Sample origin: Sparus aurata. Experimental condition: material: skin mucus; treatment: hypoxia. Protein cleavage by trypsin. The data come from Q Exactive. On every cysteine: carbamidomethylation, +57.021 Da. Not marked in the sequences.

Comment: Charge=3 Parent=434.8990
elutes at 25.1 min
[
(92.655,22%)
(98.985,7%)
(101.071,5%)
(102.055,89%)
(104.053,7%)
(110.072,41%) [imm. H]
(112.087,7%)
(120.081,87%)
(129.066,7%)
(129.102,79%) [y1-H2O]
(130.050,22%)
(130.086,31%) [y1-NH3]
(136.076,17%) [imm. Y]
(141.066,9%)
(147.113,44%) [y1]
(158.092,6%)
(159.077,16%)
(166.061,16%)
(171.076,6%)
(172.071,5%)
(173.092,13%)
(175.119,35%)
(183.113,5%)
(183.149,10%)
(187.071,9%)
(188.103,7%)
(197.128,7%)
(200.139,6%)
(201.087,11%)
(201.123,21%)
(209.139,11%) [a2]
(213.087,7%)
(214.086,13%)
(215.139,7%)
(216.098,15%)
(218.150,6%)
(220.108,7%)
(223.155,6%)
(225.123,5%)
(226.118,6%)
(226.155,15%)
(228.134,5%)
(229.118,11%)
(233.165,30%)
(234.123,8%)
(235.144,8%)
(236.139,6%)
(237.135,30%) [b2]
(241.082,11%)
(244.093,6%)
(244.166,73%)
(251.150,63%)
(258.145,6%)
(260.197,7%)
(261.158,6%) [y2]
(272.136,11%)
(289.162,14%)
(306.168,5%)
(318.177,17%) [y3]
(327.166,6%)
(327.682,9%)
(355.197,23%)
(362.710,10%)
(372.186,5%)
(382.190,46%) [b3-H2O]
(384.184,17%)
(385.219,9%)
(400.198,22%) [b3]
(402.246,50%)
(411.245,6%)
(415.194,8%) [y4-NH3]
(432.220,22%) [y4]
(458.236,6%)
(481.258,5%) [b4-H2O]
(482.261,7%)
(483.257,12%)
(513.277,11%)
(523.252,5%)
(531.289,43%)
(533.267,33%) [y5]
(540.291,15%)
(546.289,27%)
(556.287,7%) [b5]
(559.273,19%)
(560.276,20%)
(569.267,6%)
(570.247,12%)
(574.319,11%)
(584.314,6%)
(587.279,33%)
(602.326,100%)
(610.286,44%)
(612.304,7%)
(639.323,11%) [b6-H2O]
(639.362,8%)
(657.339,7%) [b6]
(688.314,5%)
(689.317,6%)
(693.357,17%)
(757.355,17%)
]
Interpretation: VHYVGTLTNGNK
Assignment confidence: near certain, 99%
Molecular formula: C57H91N17O18
Monoisotopic mass: 1301.6728 Da
Matched intensity: 24%
Bond coverage: 9 of 11
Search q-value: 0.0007
Stretches of unproven order: V1-H2, V4-G5
Probably mixed in: NTKNEIAELNR [z=3] - y1 (175.119); b2 (216.098); y2 (289.162); y3 (402.246); b4 (458.236); y4 (531.289); b5 (587.279); y5 (602.326)